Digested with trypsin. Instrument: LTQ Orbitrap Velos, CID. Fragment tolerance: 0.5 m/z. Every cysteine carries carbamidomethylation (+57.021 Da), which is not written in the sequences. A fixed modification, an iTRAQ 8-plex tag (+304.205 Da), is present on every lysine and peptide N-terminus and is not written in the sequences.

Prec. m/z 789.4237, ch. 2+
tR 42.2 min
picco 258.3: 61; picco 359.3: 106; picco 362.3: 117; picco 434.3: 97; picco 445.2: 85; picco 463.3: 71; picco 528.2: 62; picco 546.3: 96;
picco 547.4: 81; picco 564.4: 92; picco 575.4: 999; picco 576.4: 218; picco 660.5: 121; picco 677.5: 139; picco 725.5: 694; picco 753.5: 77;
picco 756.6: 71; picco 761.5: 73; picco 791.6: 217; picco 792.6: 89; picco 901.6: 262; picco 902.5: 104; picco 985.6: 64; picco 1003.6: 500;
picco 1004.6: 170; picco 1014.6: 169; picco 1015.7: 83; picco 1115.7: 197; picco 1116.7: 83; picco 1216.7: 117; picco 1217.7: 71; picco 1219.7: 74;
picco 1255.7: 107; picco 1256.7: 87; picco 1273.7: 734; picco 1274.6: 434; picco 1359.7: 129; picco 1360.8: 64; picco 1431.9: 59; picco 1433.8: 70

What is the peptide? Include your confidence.
GTTLNPDSEIAR [99%]

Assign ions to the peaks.
359.3 (y3), 362.3 (b1), 445.2 (b2-H2O), 463.3 (b2), 546.3 (b3-H2O), 564.4 (b3), 575.4 (y5), 576.4 (y5 iso1), 660.5 (b4-NH3), 677.5 (b4), 791.6 (b5), 792.6 (b5 iso1), 901.6 (y8), 902.5 (y8 iso1), 985.6 (b7-H2O), 1003.6 (b7), 1004.6 (b7 iso1), 1014.6 (y9), 1015.7 (y9 iso1), 1115.7 (y10), 1116.7 (y10 iso1), 1216.7 (y11), 1217.7 (y11 iso1), 1219.7 (b9)

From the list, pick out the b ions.
b1, b2, b3, b4, b5, b7 and b9.

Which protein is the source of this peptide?
Cell adhesion molecule CEACAM1 (Ceacam1, P16573, Rattus norvegicus), residues 70 to 81.